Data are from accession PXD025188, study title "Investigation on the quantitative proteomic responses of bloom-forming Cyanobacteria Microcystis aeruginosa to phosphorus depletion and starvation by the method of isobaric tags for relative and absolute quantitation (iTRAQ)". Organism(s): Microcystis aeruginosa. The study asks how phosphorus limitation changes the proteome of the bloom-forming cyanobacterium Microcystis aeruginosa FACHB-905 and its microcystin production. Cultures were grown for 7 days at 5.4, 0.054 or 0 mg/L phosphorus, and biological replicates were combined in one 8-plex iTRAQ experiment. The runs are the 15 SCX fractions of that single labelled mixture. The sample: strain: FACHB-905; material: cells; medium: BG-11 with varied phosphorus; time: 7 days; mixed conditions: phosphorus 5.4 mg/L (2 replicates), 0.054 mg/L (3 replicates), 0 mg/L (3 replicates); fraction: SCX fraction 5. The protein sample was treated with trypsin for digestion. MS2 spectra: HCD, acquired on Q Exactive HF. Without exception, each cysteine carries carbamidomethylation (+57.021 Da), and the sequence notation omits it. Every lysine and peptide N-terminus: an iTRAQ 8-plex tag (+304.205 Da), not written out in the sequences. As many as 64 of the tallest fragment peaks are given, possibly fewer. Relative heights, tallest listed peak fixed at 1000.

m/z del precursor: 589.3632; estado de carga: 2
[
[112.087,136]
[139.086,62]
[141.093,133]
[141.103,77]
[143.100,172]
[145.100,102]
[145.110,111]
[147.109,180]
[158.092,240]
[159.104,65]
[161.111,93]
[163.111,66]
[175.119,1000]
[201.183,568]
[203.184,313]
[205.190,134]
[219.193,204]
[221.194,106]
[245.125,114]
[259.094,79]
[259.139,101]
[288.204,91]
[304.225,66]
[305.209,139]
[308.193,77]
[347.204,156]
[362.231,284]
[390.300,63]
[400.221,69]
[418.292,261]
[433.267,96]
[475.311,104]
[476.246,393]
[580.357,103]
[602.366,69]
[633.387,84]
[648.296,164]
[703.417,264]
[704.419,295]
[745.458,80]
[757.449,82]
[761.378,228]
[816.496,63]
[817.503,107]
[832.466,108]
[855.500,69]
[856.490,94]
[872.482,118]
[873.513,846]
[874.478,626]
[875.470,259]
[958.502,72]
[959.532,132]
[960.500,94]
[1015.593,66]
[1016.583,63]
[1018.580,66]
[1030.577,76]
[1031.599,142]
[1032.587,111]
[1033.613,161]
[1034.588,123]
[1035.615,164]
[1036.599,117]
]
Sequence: GITGAIVSR (99%)
Calculated mass: 1176.7133 Da
Mass error: -1.3 ppm
Intensity explained: 26%
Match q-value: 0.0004
Protein match: L-glutamate gamma-semialdehyde dehydrogenase (putA, B0JY14)
Location: 935-943
Species: Microcystis aeruginosa
Measured neutral mass: 1176.712 Da
Stretches of unproven order: V7-S8
Peak identities: 175.119 = y1; 704.419 = b5; 362.231 = b1; 703.417 = y7; 158.092 = y1-NH3; 112.087 = immonium R-NH3; 245.125 = y2-NH3; 817.503 = b6; 475.311 = b2; 580.357 = precursor-H2O 2+; 633.387 = b4; 602.366 = y6; 816.496 = y8